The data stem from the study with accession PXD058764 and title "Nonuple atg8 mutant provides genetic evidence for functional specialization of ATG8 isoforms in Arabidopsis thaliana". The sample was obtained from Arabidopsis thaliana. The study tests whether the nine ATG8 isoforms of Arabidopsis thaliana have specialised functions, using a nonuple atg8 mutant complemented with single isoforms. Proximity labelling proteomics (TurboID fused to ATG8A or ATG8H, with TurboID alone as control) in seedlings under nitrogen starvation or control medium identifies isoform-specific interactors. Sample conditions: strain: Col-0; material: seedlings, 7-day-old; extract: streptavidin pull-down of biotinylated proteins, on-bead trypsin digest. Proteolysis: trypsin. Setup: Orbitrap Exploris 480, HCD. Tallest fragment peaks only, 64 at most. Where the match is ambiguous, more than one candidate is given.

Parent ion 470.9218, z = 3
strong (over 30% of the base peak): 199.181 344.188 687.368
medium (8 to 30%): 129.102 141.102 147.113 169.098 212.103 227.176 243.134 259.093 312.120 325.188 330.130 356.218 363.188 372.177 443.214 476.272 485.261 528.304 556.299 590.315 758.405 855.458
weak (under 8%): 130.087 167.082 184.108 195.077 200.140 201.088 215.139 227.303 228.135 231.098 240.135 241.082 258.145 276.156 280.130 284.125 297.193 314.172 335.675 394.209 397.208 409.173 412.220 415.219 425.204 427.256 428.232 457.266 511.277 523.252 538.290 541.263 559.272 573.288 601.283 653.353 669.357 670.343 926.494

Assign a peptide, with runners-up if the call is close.
  IIEEAPAPNISEK: secure, 99%

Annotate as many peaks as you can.
| m/z | ion |
|---|---|
| 129.102 | y(1)-H2O |
| 130.087 | y(1)-NH3 |
| 141.102 | internal AP-CO |
| 147.113 | y(1) |
| 169.098 | internal AP |
| 184.108 | internal PN-CO |
| 199.181 | a(2) |
| 200.140 | internal NI-CO |
| 201.088 | internal EA |
| 212.103 | internal PN |
| 215.139 | internal IE-CO |
| 227.176 | b(2) |
| 228.135 | internal NI |
| 231.098 | internal EE-CO |
| 240.135 | internal APA |
| 241.082 | internal EE-H2O |
| 243.134 | internal IE |
| 258.145 | y(2)-H2O |
| 259.093 | internal EE |
| 276.156 | y(2) |
| 312.120 | internal EEA-H2O |
| 325.188 | internal PNI |
| 330.130 | internal EEA |
| 335.675 | y(6)-NH3^2 |
| 344.188 | y(6)^2 |
| 356.218 | b(3) |
| 363.188 | y(3) |
| 372.177 | internal IEE |
| 412.220 | internal PNIS |
| 428.232 | y(8)^2 |
| 443.214 | internal IEEA |
| 457.266 | a(4) |
| 476.272 | y(4) |
| 485.261 | b(4) |
| 528.304 | a(5) |
| 538.290 | b(5)-H2O |
| 541.263 | internal PNISE |
| 556.299 | b(5) |
| 573.288 | y(5)-NH3 |
| 590.315 | y(5) |
| 653.353 | b(6) |
| 669.357 | y(6)-H2O |
| 670.343 | y(6)-NH3 |
| 687.368 | y(6) |
| 758.405 | y(7) |
| 855.458 | y(8) |
| 926.494 | y(9) |

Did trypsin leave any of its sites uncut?
None present.

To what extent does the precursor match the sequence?
The error is +2.4 ppm, given a calculated m/z of 470.9207.

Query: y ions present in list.
y1, y2, y3, y4, y5, y6, y7, y8 and y9.

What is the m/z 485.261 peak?
Ion: b(4). m/z: 485.261. Corresponds to the first 4 residues (IIEE), charge 1+.